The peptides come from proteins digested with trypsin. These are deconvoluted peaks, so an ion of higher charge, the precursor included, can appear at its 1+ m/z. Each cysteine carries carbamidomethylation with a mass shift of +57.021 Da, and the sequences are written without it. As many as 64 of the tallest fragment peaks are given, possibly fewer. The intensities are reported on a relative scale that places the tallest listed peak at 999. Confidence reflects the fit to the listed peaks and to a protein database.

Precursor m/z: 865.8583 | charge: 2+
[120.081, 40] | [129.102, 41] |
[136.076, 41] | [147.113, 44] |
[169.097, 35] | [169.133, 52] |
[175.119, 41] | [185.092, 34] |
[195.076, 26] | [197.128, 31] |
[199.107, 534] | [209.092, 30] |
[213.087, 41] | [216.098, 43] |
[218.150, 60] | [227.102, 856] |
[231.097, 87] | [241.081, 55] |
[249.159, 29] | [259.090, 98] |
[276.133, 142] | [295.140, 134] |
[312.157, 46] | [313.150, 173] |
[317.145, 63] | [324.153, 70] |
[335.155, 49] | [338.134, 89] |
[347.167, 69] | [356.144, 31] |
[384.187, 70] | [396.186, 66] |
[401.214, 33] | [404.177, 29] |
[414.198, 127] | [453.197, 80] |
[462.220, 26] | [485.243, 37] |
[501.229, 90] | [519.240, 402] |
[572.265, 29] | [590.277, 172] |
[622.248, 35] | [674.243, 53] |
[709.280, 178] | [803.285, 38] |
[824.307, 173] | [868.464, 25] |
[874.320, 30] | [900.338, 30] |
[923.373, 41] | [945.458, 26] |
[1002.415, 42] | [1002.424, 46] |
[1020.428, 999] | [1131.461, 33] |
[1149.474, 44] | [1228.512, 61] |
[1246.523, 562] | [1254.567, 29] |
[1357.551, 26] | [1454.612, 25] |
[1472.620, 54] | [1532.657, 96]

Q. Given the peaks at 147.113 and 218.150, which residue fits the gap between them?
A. The separation is 71.037, consistent with alanine (A) at residue mass 71.037.

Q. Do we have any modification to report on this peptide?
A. Modifications to report: none.

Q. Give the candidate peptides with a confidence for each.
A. EEPEPEPVDSCDEAK (confidence 0.99)

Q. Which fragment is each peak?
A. 129.102 [y1-H2O+], 147.113 [y1+], 169.133 [internal PV-CO], 197.128 [internal PV], 199.107 [internal EP-CO], 209.092 [internal EP-H2O], 218.150 [y2+], 227.102 [internal EP], 231.097 [a2+], 241.081 [b2-H2O+], 259.090 [b2+], 312.157 [internal PVD], 324.153 [internal PEP], 338.134 [b3-H2O+], 356.144 [b3+], 453.197 [internal EPEP], 462.220 [y4+], 622.248 [y5+], 674.243 [internal PVDSCD], 709.280 [y6+], 824.307 [y7+], 923.373 [y8+], 1002.424 [y9-H2O+], 1020.428 [y9+], 1131.461 [y10-H2O+], 1149.474 [y10+], 1228.512 [y11-H2O+], 1246.523 [y11+], 1357.551 [y12-H2O+], 1454.612 [y13-H2O+], 1472.620 [y13+]

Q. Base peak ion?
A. m/z 1020.428 corresponds to y9+, i.e. the last 9 residues (PVDSCDEAK), charge 1+.